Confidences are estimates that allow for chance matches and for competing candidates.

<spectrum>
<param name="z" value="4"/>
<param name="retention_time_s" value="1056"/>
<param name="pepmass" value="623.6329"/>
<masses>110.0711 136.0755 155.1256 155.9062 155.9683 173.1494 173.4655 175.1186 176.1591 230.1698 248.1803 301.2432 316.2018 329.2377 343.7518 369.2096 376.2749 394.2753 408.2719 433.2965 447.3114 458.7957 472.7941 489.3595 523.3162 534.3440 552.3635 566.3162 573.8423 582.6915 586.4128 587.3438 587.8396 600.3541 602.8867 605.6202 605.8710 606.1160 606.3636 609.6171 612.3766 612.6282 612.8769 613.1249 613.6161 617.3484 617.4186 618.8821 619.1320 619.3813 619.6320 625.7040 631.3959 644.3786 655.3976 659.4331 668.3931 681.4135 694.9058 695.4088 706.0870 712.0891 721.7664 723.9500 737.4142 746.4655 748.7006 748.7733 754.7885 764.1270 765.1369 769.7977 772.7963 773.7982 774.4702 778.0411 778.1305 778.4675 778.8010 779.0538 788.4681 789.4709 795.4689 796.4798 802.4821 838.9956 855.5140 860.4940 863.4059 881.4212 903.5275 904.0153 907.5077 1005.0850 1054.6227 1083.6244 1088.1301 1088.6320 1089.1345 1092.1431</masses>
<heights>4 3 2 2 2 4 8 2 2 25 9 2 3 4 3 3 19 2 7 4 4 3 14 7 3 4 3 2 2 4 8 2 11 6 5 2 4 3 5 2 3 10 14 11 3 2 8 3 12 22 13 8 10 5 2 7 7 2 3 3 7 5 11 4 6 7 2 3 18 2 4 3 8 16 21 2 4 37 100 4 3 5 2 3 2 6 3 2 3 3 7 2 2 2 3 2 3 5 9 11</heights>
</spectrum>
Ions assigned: 376.2749 y1 +K[TMT6plex], 489.3595 y2 +L, 617.4186 y3 +Q, 746.4655 y4 +E, 552.3635 y5++ +K[TMT6plex], 602.8867 y6++ +T, 659.4331 y7++ +L, 723.9500 y8++ +E, 774.4702 y9++ +T, 838.9956 y10++ +E, 721.7664 y12+++ +K[TMT6plex]E, 329.2377 b1 +[TMT6plex]-V, 343.7518 b2++ +K[TMT6plex], 408.2719 b3++ +E, 472.7941 b4++ +E, 523.3162 b5++ +T, 587.8396 b6++ +E, 644.3786 b7++ +L, 694.9058 b8++ +T, 582.6915 b9+++ +K[TMT6plex], 625.7040 b10+++ +E, 668.3931 b11+++ +Q, 706.0870 b12+++ +L, 301.2432 a1, 619.1320 precursor-H2O++++, 619.3813 precursor-NH3++++, 230.1698 tag ion, 619.6320 precursor-NH3++++ isotope, 695.4088 b8++ isotope
Possible sequences: {"[TMT6plex]-VK[TMT6plex]EETELTK[TMT6plex]EQLK[TMT6plex]": "99%"}
Elemental formula: C100[13C]16H199N21[15N]4O33
Share of listed intensity explained: 36%
Cleavages seen: 12 of 12
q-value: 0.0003
Source protein: 26S proteasome regulatory subunit rpn11-like protein (CTHT_0055580, G0SC18)

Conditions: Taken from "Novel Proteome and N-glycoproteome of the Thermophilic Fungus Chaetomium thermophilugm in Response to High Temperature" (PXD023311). Taxon: Thermochaetoides thermophila. Recorded for this sample: strain: CGMCC 3.17990; material: mycelium; medium: CCM medium; time: 3 days growth; temperature: 30, 50 and 55 °C mixed in one TMT set; fraction: 18. Digested with trypsin. The fragmentation method was HCD, and the measurements were made on Q Exactive Plus.